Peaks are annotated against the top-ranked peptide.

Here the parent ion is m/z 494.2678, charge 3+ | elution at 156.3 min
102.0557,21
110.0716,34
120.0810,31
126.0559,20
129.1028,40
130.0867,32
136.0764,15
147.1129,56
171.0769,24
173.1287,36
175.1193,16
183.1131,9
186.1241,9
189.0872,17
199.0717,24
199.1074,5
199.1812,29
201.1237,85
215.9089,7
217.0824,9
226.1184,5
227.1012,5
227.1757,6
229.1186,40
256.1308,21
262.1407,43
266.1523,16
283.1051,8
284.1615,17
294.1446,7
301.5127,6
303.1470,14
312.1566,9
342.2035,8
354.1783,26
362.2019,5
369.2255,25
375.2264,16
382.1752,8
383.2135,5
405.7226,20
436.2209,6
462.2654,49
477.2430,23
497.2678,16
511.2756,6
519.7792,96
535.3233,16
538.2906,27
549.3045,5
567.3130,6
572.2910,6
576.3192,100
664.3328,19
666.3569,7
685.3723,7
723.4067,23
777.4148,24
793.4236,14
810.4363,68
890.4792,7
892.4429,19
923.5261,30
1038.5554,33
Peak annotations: y1 +K 147.11; y2 +D 262.14; y3 +I 375.23; y4 +Y 538.29; y5 +K(cam) 723.41; y5++ 362.20; y6 +S 810.44; y6++ 405.72; y7 +L 923.53; y7++ 462.27; y8 +D 1038.56; y8++ 519.78; y9++ +L 576.32; b2 +ES 217.08; y1-H2O 129.10; y1-NH3 130.09; y6-NH3 793.42; y9-H2O++ 567.31; b2-H2O 199.07; b3-H2O 312.16; a1 102.06; a2 189.09; internal SI-CO 173.13; internal SI-H2O 183.11; internal IL-CO 199.18; internal SI 201.12; internal IL 227.18; internal LD 229.12; internal ILD 342.20; internal SK(cam)Y 436.22; internal LSK(cam)Y 549.30; imm. Y 136.08
Candidate: ESILDLSK(cam)YIDK, fairly high, 90%
Error: -0.3 ppm
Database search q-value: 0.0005

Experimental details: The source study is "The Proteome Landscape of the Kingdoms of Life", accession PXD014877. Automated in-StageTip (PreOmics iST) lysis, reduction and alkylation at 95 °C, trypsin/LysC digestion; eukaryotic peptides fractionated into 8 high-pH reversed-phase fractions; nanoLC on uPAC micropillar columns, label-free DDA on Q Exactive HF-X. Recorded for this sample: organism: Gallus gallus; fraction: high-pH fraction 7. Peptides were produced with trypsin as the protease. Fragmented using HCD.